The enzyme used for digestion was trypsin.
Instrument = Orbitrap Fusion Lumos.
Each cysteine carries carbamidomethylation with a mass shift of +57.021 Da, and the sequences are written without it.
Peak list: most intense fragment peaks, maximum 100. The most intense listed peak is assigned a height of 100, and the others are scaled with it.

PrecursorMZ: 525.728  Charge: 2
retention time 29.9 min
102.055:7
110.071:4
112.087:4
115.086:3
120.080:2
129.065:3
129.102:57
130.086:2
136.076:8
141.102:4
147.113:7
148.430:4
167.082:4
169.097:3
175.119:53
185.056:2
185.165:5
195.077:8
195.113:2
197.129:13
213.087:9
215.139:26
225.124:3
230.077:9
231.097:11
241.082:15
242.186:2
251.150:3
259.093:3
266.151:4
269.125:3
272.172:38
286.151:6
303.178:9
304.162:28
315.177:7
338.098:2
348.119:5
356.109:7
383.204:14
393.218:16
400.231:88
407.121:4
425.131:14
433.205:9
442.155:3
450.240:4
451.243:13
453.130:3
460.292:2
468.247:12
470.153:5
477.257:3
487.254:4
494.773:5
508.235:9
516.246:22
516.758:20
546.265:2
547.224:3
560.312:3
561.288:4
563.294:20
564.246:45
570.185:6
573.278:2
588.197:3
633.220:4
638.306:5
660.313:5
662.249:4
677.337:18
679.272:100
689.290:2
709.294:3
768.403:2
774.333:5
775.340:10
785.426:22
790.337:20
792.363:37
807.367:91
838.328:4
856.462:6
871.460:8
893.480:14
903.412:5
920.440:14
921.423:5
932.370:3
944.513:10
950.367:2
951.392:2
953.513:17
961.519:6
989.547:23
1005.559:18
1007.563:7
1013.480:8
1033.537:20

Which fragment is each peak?
175.119 [y1 +R] | 303.178 [y2 +Q] | 400.231 [y3 +P] | 563.294 [y4 +Y] | 677.337 [y5 +N] | 792.363 [y6 +D] | 259.093 [b2 +EE] | 286.151 [y2-NH3] | 383.204 [y3-NH3] | 546.265 [y4-NH3] | 660.313 [y5-NH3] | 775.340 [y6-NH3] | 241.082 [b2-H2O] | 356.109 [b3-H2O] | 470.153 [b4-H2O] | 633.220 [b5-H2O] | 102.055 [a1] | 231.097 [a2] | 112.087 [imm. R-NH3] | 136.076 [imm. Y]

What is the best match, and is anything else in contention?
{"EEDNYPQR": "firm, 99%"}

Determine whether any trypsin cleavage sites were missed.
None.

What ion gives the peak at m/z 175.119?
m/z 175.119 = y1; the last residue (R), charge 1+.

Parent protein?
MICOS complex subunit (g.16531, A0A1B6H1I0, Cuerna arida), residues 114 to 121; it is shared, with other genes numbering 1.

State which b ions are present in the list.
b2.